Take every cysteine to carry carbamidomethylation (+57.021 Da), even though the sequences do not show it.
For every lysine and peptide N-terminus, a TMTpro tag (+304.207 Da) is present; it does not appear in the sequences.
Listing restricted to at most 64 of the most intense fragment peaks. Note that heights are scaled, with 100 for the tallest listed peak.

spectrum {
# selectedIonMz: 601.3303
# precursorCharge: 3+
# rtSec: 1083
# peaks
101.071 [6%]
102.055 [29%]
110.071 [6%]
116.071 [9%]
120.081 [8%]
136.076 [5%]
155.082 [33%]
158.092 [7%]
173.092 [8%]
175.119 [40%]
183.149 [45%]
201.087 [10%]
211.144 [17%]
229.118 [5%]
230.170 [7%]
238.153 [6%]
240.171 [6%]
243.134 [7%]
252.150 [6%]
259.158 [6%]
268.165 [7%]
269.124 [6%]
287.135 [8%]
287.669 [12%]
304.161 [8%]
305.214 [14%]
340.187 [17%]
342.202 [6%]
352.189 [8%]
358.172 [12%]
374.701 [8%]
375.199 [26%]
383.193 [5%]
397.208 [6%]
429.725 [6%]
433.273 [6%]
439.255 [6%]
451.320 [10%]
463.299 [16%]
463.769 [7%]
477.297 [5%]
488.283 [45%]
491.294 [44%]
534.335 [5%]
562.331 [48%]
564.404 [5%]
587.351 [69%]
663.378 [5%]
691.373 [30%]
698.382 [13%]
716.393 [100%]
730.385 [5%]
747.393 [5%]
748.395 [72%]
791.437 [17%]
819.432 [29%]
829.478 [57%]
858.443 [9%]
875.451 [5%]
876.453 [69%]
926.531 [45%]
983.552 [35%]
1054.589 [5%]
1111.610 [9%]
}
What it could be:
  WAEGAGPLEVLAER - high
Formula: C75[13C]7H129N19[15N]2O24
Precursor error: -0.2 ppm
Matched intensity: 88%
Backbone bonds with an ion: 13 of 13
From protein: [F-actin]-monooxygenase MICAL1 (Mical1, Q8VDP3)
Precursor neutral mass: 1800.969 Da
Residues whose order the peaks leave open: none
Ions assigned: 175.119: y1 | 304.161: y2 | 375.199: y3 | 488.283: y4 | 587.351: y5 | 716.393: y6 | 829.478: y7 | 926.531: y8 | 463.769: y8(2+) | 983.552: y9 | 1054.589: y10 | 1111.610: y11 | 491.294: b1 | 562.331: b2 | 691.373: b3 | 748.395: b4 | 819.432: b5 | 876.453: b6 | 158.092: y1-NH3 | 287.135: y2-NH3 | 358.172: y3-NH3 | 698.382: y6-H2O | 730.385: b4-H2O | 858.443: b6-H2O | 463.299: a1 | 534.335: a2 | 663.378: a3 | 791.437: a5 | 155.082: GP internal | 173.092: AE-CO internal | 183.149: PL-CO internal | 201.087: AE internal | 211.144: PL internal | 229.118: EV internal | 243.134: LE internal | 268.165: GPL internal | 340.187: PLE internal | 342.202: LEV internal | 397.208: GPLE internal | 439.255: PLEV internal | 102.055: immonium E | 305.214: intact tag

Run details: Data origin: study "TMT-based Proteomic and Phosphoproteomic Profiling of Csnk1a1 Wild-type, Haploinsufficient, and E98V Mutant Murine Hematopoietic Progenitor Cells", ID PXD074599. The sample derives from Mus musculus. SDS lysis, PAC/SP3 Lys-C/trypsin digestion, TMTpro 16-plex labelling and pooling, Ti-IMAC phosphoenrichment, high-pH fractionation (46 proteome or 12 phospho fractions), Evosep One 60 SPD, Orbitrap Exploris 480 positive Top10 DDA with HCD. The sample: material: hematopoietic progenitor cells; extract: total proteome; mixed genotypes: Csnk1a1 wild type, heterozygous floxed, haploinsufficient, E98V mutant; fraction: 28. Protease used: trypsin. Precursors were fragmented using HCD; instrument: Orbitrap Exploris 480.